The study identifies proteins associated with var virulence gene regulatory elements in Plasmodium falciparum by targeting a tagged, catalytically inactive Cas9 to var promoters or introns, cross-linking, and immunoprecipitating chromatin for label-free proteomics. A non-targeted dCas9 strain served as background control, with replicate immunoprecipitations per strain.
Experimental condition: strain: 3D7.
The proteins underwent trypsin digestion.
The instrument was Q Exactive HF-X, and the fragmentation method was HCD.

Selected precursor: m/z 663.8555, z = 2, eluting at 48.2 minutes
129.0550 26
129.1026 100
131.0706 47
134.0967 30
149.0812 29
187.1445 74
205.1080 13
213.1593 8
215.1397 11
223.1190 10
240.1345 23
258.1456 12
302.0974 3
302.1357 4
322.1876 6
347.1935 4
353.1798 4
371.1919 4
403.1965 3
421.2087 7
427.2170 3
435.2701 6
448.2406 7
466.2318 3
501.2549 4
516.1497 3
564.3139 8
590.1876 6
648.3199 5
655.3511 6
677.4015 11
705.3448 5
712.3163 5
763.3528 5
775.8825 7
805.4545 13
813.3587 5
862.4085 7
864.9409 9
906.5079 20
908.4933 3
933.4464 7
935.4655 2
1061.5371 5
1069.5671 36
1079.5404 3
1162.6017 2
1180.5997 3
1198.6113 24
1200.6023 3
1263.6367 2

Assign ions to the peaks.
- 322.19: y2 +FR
- 435.27: y3 +I
- 564.31: y4 +E
- 677.40: y5 +L
- 805.45: y6 +Q
- 906.51: y7 +T
- 1069.57: y8 +Y
- 1198.61: y9 +E
- 258.15: b2 +KE
- 421.21: b3 +Y
- 1180.60: y9-H2O
- 240.13: b2-H2O
- 403.20: b3-H2O
- 655.35: precursor-NH3 2+
- 353.18: internal QLE-H2O
- 371.19: internal QLE

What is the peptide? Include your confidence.
KEYTQLEIFR
ID confidence: very high, 99%

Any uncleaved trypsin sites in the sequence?
Cleavage was missed after K1, for a total of 1.